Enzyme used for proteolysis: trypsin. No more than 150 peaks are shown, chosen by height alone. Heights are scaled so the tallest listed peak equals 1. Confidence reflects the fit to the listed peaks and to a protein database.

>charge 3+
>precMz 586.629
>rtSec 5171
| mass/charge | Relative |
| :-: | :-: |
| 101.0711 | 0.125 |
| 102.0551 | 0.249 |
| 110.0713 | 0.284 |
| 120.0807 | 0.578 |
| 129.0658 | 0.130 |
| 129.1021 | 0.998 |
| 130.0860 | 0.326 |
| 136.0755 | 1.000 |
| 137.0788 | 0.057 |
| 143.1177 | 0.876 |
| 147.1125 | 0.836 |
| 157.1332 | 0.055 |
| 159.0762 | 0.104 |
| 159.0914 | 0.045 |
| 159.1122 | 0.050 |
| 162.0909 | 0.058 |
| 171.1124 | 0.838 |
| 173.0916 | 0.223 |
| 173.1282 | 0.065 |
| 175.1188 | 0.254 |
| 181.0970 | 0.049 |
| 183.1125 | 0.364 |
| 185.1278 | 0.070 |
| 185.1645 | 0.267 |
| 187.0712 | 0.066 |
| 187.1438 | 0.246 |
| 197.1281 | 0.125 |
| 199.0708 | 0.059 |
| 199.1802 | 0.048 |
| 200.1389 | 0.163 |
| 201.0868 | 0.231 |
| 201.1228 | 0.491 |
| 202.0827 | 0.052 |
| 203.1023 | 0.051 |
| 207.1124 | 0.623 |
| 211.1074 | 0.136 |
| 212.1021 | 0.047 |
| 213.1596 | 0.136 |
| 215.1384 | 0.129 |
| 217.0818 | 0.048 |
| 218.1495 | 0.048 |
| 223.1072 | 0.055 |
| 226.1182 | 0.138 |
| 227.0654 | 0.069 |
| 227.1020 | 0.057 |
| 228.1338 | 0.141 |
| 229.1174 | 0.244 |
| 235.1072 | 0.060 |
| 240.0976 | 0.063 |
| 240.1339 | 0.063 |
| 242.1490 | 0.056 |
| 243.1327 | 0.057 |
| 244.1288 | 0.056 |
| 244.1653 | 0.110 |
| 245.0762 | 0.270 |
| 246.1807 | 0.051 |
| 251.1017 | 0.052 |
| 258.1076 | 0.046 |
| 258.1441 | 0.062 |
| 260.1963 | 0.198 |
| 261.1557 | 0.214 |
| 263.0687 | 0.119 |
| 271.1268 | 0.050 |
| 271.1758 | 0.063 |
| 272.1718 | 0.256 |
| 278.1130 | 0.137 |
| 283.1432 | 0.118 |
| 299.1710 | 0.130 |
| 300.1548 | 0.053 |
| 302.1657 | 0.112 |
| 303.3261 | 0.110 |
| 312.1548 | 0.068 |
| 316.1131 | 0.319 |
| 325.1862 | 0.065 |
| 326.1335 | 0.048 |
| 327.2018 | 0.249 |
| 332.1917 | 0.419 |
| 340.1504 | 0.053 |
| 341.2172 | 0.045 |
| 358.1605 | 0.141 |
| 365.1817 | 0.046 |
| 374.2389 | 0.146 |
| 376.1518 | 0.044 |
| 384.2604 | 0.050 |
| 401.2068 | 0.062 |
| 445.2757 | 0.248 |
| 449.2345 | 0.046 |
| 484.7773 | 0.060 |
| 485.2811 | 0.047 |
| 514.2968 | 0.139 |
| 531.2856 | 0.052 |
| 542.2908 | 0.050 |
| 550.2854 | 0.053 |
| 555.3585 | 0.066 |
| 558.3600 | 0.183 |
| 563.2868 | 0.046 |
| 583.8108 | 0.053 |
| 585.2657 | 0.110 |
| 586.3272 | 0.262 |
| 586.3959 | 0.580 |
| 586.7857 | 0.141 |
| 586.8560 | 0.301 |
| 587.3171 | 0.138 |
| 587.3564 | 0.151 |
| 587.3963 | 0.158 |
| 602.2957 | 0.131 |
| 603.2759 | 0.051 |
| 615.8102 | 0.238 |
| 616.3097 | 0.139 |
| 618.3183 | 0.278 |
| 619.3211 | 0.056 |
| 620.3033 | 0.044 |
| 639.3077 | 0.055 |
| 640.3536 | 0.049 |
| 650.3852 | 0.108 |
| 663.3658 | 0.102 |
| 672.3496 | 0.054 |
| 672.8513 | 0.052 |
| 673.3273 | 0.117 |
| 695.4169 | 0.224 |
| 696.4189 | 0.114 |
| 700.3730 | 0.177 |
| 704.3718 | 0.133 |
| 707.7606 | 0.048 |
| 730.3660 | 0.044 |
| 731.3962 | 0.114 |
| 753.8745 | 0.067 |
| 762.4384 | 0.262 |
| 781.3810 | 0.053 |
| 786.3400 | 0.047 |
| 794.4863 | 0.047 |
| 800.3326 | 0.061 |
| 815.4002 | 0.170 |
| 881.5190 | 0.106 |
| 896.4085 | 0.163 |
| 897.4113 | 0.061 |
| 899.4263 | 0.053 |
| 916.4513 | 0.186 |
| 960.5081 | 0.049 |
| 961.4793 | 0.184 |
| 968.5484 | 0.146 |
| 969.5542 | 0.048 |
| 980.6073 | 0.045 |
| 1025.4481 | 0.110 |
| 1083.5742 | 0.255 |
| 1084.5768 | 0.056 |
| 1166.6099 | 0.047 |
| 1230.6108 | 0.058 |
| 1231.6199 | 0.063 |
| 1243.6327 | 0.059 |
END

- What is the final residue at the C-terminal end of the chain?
  K = lysine.

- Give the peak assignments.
  147.1125  y1 +K
261.1557  y2 +N
332.1917  y3 +A
445.2757  y4 +I
558.3600  y5 +L
695.4169  y6 +H
794.4863  y7 +V
881.5190  y8 +S
968.5484  y9 +S
484.7773  y9++
1083.5742  y10 +D
542.2908  y10++
1230.6108  y11 +M[Oxidation]
615.8102  y11++
672.3496  y12++ +I
171.1124  b2 +VA
300.1548  b3 +E
129.1021  y1-H2O
130.0860  y1-NH3
244.1288  y2-NH3
1166.6099  y11-CH4SO
583.8108  y11-CH4SO++
640.3536  y12-CH4SO++
143.1177  a2
299.1710  IAN internal
316.1131  AED internal
340.1504  EDI-H2O internal
358.1605  EDI internal
376.1518  DIM[Oxidation] internal
102.0551  Imm-E
110.0713  Imm-H
485.2811  y9++ isotope
616.3097  y11++ isotope
672.8513  y12++ isotope
696.4189  y6 isotope
969.5542  y9 isotope
1084.5768  y10 isotope
1231.6199  y11 isotope

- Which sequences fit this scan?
  VAEDIM[Oxidation]DSSVHLIANK (prob. 99%)

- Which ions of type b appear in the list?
  b2 and b3.